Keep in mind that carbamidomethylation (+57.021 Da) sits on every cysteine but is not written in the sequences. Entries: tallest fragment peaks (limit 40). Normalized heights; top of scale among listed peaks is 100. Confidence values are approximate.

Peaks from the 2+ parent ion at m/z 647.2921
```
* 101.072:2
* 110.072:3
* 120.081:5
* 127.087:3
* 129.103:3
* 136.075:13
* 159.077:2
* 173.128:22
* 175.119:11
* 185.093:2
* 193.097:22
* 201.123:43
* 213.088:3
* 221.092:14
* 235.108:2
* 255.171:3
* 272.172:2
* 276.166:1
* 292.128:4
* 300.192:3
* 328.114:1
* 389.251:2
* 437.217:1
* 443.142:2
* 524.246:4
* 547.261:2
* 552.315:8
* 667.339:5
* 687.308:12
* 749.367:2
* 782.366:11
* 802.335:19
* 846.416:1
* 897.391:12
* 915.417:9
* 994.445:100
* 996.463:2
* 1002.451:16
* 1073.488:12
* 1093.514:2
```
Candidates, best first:
- GYASLDYSFDR - confident
PTMs: none
Elemental formula: C58H80N14O20
Matched intensity: 37%
Bonds covered: 8 of 10
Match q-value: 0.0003
Source protein: Elongation factor 4 (lepA, Q9I5G8)
Fragment matches:
* 120.081 = imm F
* 136.075 = imm Y
* 175.119 = y1
* 193.097 = a2
* 221.092 = b2
* 292.128 = b3
* 437.217 = y3
* 524.246 = y4
* 687.308 = y5
* 802.335 = y6
* 915.417 = y7
* 1002.451 = y8
* 1073.488 = y9

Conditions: Sampled organism(s): Pseudomonas aeruginosa BWHPSA046. Conditions of this sample: strain: PAO1; material: total cell lysate; extract: streptavidin enrichment of desthiobiotin-clicked proteins. The proteins had been digested by trypsin. Instrument used: Q Exactive Plus. These are deconvoluted peaks, so an ion of higher charge, the precursor included, can appear at its 1+ m/z.